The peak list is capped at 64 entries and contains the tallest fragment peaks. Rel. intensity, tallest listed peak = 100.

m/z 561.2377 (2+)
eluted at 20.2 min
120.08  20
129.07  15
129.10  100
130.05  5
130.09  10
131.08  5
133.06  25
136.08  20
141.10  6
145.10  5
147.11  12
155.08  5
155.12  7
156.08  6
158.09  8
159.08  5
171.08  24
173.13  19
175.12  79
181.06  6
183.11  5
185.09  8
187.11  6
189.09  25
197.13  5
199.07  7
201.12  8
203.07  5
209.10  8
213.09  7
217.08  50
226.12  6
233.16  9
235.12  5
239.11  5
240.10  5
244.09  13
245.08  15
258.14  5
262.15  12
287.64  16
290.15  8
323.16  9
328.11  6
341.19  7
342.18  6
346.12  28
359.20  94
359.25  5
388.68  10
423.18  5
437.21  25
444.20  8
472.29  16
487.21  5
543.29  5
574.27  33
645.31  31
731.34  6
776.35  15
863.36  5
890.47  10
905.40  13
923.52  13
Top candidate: TDEMAHFDR (confidence 0.99)
Elemental formula: C46H68N14O17S
Calculated mass: 1120.4608 Da
Precursor error: +0.1 ppm
Intensity explained: 43%
Bond coverage: 7 of 8
Neutral mass: 1120.461 Da
Residues whose order the peaks leave open: T1-D2
Explained peaks: F immonium 120.08, y1-NH3 158.09, y1 175.12, a2 189.09, b2-H2O 199.07, AH internal 209.10, b2 217.08, DE internal 245.08, y4(2+) 287.64, y2 290.15, y5(2+) 323.16, b3-H2O 328.11, b3 346.12, y6(2+) 388.68, y3 437.21, y7-H2O(2+) 444.20, MAHF internal 487.21, y4 574.27, y5 645.31, y6 776.35, y7 905.40

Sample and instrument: The specimen is from Mus musculus. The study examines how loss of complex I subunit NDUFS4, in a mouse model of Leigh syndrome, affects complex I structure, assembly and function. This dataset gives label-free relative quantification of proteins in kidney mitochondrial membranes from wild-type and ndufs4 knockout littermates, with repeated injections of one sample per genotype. Sample details: material: kidney mitochondrial membranes; genotype: Ndufs4 knockout (-/-); health: Leigh syndrome model; time: age 4-5 weeks. Proteolytic enzyme: trypsin. Instrument and fragmentation method: Q Exactive HF, HCD.